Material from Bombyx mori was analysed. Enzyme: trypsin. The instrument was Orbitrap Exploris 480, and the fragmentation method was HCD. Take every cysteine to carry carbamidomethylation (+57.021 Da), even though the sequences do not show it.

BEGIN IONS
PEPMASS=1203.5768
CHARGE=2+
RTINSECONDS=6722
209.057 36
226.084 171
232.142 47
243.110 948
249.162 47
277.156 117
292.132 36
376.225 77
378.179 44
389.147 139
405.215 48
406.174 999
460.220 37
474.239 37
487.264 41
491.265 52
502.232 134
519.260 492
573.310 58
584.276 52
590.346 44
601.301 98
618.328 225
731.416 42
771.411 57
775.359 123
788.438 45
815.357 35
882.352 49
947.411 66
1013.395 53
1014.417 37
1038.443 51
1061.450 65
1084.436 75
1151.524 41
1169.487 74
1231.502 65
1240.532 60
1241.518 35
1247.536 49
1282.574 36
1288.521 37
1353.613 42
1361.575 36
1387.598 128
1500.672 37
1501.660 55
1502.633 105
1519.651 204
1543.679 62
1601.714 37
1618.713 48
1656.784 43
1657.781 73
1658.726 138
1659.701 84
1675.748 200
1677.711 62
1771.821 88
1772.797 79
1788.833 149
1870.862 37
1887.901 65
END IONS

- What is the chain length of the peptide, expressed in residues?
  The peptide has 22 residues.

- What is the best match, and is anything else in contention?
  NQYLVLGVGTNWNGDHMAFGVN
Estimated confidence: 99%

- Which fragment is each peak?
  b2-NH3 226.084, b2 243.110, internal-YL-CO 249.162, internal-YL 277.156, internal-QY 292.132, internal-YLV 376.225, a3 378.179, b3-NH3 389.147, internal-QYL 405.215, b3 406.174, a4 491.265, b4-NH3 502.232, b4 519.260, b5-NH3 601.301, b5 618.328, b6 731.416, b7-NH3 771.411, y7 775.359, b7 788.438, y9 947.411, y10 1061.450, y11 1247.536, y12 1361.575, y14-H2O 1501.660, y14-NH3 1502.633, y14 1519.651, y15-NH3 1601.714, y15 1618.713, y16-NH3 1658.726, y16 1675.748, y17-NH3 1771.821, y17 1788.833, y18-NH3 1870.862, y18 1887.901

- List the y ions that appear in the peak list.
  y7, y9, y10, y11, y12, y14, y15, y16, y17 and y18.